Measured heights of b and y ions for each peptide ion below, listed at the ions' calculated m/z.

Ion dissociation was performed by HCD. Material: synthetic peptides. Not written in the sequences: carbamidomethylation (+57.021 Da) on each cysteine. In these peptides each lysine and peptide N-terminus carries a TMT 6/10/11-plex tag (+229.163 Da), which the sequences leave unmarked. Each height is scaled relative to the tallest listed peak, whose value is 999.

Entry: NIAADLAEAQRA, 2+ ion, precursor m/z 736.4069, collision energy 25
	344.213 ... 220 <b1>
	374.215 ... 40 <y3>
	445.252 ... 270 <y4>
	457.297 ... 280 <b2>
	528.334 ... 170 <b3>
	574.294 ... 40 <y5>
	599.371 ... 80 <b4>
	645.331 ... 50 <y6>
	691.883 ... 430 <b11^2>
	714.398 ... 999 <b5>
	758.416 ... 829 <y7>
	827.482 ... 120 <b6>
	873.442 ... 70 <y8>
	898.520 ... 100 <b7>
	944.480 ... 170 <y9>
	1015.517 ... 230 <y10>
	1027.562 ... 250 <b8>
	1098.599 ... 60 <b9>
	1128.601 ... 90 <y11>

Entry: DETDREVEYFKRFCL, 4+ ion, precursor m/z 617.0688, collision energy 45
	132.102 ... 100 <y1>
	292.133 ... 220 <y2>
	345.197 ... 999 <b1>
	423.711 ... 250 <b5^2>
	474.240 ... 649 <b2>
	476.784 ... 40 <y5^2>
	488.233 ... 220 <b6^2>
	537.767 ... 120 <b7^2>
	550.318 ... 70 <y6^2>
	575.287 ... 280 <b3>
	592.654 ... 80 <y11^3>
	595.302 ... 50 <y4>
	602.288 ... 659 <b8^2>
	624.324 ... 110 <b11^3>
	631.849 ... 130 <y7^2>
	683.820 ... 180 <b9^2>
	690.314 ... 589 <b4>
	696.371 ... 150 <y8^2>
	745.905 ... 170 <y9^2>
	810.426 ... 130 <y10^2>

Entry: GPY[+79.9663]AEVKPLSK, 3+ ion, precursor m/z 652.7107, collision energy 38
	287.192 ... 480 <b1>
	337.226 ... 10 <y4^2>
	376.276 ... 160 <y1>
	463.308 ... 230 <y2>
	515.855 ... 250 <y5^2>
	565.389 ... 260 <y6^2>
	576.392 ... 60 <y3>
	627.274 ... 30 <b3>
	629.910 ... 60 <y7^2>
	642.344 ... 779 <b7^2>
	665.429 ... 60 <y8^2>
	673.445 ... 999 <y4>
	690.870 ... 20 <b8^2>
	698.311 ... 40 <b4>
	747.412 ... 90 <b9^2>
	827.354 ... 150 <b5>
	835.470 ... 200 <y10^2>
	926.422 ... 90 <b6>
	1030.703 ... 30 <y5>

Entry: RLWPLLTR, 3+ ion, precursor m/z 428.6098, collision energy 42
	175.119 ... 999 <y1>
	193.639 ... 959 <b1^2>
	250.181 ... 110 <b2^2>
	276.167 ... 220 <y2>
	300.197 ... 80 <y5^2>
	343.221 ... 340 <b3^2>
	386.271 ... 190 <b1>
	389.251 ... 529 <y3>
	391.747 ... 599 <b4^2>
	448.289 ... 370 <b5^2>
	499.355 ... 60 <b2>
	502.335 ... 430 <y4>
	504.831 ... 50 <b6^2>
	555.355 ... 60 <b7^2>
	599.388 ... 619 <y5>
	685.435 ... 40 <b3>
	782.487 ... 10 <b4>
	785.467 ... 60 <y6>
	895.572 ... 30 <b5>
	898.551 ... 50 <y7>

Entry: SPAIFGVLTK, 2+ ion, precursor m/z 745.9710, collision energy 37
	317.202 ... 999 <b1>
	376.276 ... 430 <y1>
	414.255 ... 20 <b2>
	477.323 ... 480 <y2>
	485.292 ... 519 <b3>
	587.873 ... 40 <y9^2>
	590.407 ... 559 <y3>
	598.376 ... 529 <b4>
	689.476 ... 140 <y4>
	802.466 ... 300 <b6>
	893.566 ... 669 <y6>
	901.534 ... 310 <b7>
	1006.650 ... 160 <y7>
	1014.619 ... 160 <b8>
	1077.687 ... 70 <y8>
	1115.666 ... 70 <b9>
	1174.740 ... 549 <y9>

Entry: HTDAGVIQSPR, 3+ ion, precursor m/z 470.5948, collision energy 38
	175.119 ... 220 <y1>
	184.118 ... 110 <b1^2>
	234.642 ... 70 <b2^2>
	272.172 ... 180 <y2>
	292.156 ... 789 <b3^2>
	300.677 ... 40 <y5^2>
	327.674 ... 220 <b4^2>
	356.185 ... 689 <b5^2>
	359.204 ... 410 <y3>
	367.229 ... 360 <b1>
	468.277 ... 90 <b2>
	487.262 ... 979 <y4>
	583.304 ... 519 <b3>
	600.346 ... 879 <y5>
	654.341 ... 220 <b4>
	699.415 ... 110 <y6>
	711.362 ... 999 <b5>
	756.436 ... 210 <y7>
	810.431 ... 310 <b6>
	827.473 ... 100 <y8>